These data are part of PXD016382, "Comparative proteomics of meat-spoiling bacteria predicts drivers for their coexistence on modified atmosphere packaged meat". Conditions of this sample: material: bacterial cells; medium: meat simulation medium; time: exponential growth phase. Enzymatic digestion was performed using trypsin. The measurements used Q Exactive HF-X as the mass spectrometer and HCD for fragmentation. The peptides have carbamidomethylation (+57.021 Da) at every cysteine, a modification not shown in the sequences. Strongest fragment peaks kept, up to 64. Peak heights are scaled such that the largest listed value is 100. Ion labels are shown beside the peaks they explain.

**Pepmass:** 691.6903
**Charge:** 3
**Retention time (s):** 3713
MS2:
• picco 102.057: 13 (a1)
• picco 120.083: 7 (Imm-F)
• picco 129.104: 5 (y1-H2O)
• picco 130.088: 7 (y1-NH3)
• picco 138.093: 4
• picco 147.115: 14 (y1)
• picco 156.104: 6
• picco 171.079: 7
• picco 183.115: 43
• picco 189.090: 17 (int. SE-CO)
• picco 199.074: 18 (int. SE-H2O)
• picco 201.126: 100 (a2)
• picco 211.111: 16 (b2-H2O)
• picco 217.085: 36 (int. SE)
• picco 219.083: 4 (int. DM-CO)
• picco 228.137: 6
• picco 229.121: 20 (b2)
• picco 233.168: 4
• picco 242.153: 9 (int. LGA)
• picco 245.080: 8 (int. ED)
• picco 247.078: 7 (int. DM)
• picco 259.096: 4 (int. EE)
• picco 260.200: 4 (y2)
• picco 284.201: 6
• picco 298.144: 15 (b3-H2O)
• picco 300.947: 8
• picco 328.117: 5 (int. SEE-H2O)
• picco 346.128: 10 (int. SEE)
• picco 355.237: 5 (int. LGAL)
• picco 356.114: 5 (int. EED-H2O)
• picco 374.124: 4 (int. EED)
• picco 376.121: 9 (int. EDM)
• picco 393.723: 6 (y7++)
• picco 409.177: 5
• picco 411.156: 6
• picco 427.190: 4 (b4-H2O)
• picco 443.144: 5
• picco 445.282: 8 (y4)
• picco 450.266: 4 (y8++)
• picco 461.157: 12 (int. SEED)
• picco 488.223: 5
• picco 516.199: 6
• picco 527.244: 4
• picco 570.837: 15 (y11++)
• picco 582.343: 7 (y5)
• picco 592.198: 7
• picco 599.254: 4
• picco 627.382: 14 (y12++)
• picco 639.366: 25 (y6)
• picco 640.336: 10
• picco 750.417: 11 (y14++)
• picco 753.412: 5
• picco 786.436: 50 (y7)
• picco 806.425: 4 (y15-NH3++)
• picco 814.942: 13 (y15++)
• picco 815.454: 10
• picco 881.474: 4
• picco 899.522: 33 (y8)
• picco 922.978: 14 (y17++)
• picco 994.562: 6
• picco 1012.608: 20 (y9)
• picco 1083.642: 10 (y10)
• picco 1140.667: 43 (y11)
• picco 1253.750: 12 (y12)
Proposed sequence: EVSEEDMLGALLFGHNAIK
ID confidence: 0.50
Could also be: EVSEEDMLGALIFGHNAIK (0.50)
The sequence fits with Ile and with Leu.
Measured neutral mass: 2072.049 Da